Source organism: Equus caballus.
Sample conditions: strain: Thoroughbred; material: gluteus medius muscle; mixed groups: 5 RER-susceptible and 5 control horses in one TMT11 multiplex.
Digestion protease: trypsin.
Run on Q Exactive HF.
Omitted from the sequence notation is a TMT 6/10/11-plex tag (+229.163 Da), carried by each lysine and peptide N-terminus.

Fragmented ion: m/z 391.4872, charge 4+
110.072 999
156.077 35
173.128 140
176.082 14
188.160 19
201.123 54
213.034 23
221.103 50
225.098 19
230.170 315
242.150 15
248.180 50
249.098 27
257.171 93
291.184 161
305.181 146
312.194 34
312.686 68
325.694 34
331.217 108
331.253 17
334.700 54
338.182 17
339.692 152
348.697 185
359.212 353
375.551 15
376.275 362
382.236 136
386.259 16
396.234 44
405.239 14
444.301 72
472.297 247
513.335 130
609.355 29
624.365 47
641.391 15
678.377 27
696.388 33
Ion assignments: y(1)+ +K = 376.28 | y(2)+ +H = 513.34 | y(2)++ = 257.17 | y(3)+ +Q = 641.39 | b(1)+ +E = 359.21 | b(3)+ +HL = 609.36 | b(3)++ = 305.18 | b(5)++ +IS = 405.24 | y(3)-NH3+ = 624.37 | y(3)-NH3++ = 312.69 | b(5)-H2O++ = 396.23 | a(1)+ = 331.22 | int(IS-CO) = 173.13 | int(IS) = 201.12 | int(LQ) = 242.15 | immonium H = 110.07 | intact tag = 230.17
Proposed sequence: EHLISLQHK
Est. probability: 35%
Close rivals: EHLISLHQK (30%); EHLSILHQK (5%)
These differ by one swap of neighbours.